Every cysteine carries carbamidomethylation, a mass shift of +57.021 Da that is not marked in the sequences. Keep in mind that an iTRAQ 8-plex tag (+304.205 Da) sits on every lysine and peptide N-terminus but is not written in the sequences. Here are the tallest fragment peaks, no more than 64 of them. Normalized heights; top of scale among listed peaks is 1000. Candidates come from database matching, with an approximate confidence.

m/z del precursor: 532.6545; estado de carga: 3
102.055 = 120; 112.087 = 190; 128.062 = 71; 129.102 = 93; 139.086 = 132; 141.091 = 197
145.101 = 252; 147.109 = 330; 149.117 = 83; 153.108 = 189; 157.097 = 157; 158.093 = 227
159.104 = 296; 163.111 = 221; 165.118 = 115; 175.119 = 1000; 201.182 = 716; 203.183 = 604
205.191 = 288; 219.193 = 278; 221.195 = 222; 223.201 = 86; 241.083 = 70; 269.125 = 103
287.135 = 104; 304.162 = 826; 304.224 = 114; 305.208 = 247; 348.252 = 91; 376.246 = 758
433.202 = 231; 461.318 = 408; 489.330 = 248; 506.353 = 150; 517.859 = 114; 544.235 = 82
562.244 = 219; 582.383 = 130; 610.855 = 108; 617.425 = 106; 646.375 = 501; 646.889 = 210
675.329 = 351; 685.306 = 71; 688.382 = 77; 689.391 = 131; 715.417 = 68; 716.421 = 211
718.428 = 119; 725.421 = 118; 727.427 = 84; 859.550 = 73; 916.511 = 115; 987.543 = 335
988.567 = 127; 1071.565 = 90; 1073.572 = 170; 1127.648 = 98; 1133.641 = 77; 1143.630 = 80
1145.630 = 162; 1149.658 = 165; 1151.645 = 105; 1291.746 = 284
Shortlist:
1. ALKLEEER [99%]
PTMs: only the fixed ones
Share of listed intensity explained: 40%
Cleavages seen: 7 of 7
Order taken from the database: none
Marked peaks: {"y1": 175.12, "y2": 304.16, "y3": 433.20, "y4": 562.24, "y5": 675.33, "y7++": 610.86, "b1": 376.25, "b2": 489.33, "b3++": 461.32, "b4++": 517.86, "b5++": 582.38, "y1-NH3": 158.09, "y2-NH3": 287.14, "y4-H2O": 544.24, "a1": 348.25, "E immonium": 102.06, "R-NH3 immonium": 112.09, "tag ion": 305.21}

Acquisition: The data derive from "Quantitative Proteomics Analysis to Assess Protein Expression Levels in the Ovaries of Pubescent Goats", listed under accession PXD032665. Sample from Capra hircus. Conditions of this sample: strain: Anhui white goat; material: ovary; itraq mix: prepubertal and pubertal ovaries. Enzymatic digestion was performed using trypsin. Acquisition instrument: Q Exactive HF.